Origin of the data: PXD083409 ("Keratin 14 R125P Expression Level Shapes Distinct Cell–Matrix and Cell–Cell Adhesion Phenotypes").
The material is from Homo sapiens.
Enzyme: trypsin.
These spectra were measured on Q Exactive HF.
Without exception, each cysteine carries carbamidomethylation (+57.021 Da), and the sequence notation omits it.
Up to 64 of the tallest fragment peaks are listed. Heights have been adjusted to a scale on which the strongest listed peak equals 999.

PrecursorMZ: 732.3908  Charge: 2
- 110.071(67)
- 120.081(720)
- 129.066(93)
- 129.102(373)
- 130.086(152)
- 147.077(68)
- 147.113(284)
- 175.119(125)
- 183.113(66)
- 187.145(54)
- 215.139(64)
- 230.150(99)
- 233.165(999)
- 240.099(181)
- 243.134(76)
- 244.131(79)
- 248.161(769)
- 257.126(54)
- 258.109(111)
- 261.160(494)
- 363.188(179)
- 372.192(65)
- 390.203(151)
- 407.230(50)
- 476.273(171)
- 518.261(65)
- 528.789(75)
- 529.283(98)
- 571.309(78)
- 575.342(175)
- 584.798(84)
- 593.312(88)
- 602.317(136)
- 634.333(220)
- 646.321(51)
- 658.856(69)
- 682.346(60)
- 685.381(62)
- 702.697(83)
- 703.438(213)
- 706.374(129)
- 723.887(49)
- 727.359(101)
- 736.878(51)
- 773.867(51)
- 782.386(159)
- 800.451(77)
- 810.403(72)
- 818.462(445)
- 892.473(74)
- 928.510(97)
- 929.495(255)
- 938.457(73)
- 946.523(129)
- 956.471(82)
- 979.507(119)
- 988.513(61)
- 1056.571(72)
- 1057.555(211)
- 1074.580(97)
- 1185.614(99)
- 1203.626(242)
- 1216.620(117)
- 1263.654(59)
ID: FLEQQN[+0.9840]KVLDTK
Assignment confidence: 99%
Runners-up: none
Calculated mass: 1462.7668 Da; Precursor mass error: +0.2 ppm; Backbone bonds with an ion: 11 of 11; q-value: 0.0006; Observed mass: 1462.767 Da; Order not fixed by the main ion series: none
Fragment annotation: 233.165 -> a2, 248.161 -> y2, 120.081 -> immonium F, 261.160 -> b2, 818.462 -> y7, 129.102 -> y1-H2O, 147.113 -> y1, 929.495 -> y8-NH3, 1203.626 -> y10, 703.438 -> y6, 1057.555 -> y9-NH3, 240.099 -> EQ-H2O internal, 363.188 -> y3, 575.342 -> y5, 476.273 -> y4, 130.086 -> y1-NH3, 390.203 -> b3, 602.317 -> y10++, 946.523 -> y8, 1216.620 -> b10, 258.109 -> EQ internal, 1185.614 -> y10-H2O, 230.150 -> y2-H2O, 529.283 -> y9-NH3++, 928.510 -> y8-H2O, 1074.580 -> y9, 593.312 -> y10-H2O++, 244.131 -> N[+0.9840]K internal, 800.451 -> y7-H2O, 243.134 -> LE internal, 528.789 -> y9-H2O++, 1056.571 -> y9-H2O, 658.856 -> y11++, 372.192 -> b3-H2O, 518.261 -> b4, 215.139 -> LE-CO internal, 988.513 -> b8, 257.126 -> QQ internal, 646.321 -> b5